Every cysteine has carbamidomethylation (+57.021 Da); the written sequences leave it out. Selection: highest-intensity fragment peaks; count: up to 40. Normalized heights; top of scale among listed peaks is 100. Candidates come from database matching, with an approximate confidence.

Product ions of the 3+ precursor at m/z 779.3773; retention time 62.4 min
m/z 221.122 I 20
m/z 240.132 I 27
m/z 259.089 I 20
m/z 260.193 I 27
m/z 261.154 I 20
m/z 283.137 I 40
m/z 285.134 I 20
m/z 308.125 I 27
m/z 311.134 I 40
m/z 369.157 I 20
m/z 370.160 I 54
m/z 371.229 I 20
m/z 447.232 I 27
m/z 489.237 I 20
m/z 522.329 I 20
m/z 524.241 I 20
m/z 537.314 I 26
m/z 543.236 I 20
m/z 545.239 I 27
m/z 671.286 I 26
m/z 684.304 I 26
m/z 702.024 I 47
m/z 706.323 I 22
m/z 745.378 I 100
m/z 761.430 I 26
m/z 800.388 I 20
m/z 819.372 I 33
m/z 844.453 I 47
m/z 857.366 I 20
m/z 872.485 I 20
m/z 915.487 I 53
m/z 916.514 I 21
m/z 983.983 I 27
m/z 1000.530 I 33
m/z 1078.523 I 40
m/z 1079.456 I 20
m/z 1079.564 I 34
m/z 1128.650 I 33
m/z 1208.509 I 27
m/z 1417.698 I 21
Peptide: TMHFGSPSAYEKETFTYVLK [fairly high]
Modifications: none; Elemental formula: C108H158N24O32S; Matched intensity: 22%; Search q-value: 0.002; Observed mass: 2335.110 Da
Peak annotations:
y2+ 260.19
b3+ 370.16
y4+ 522.33
b15++ 857.37
y17++ 983.98
y8+ 1000.53
b10+ 1079.46
y9+ 1128.65
b11+ 1208.51

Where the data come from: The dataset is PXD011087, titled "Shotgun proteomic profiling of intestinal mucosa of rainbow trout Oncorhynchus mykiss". The sample originates from Oncorhynchus mykiss. Experimental condition: material: posterior intestinal mucosa; treatment: Yersinia ruckeri biotype 1 (CSF007-82) bath exposure; time: 3 days post exposure; extract: FASP tryptic digest. Protease: trypsin. Mass spectrometer used: TripleTOF 5600.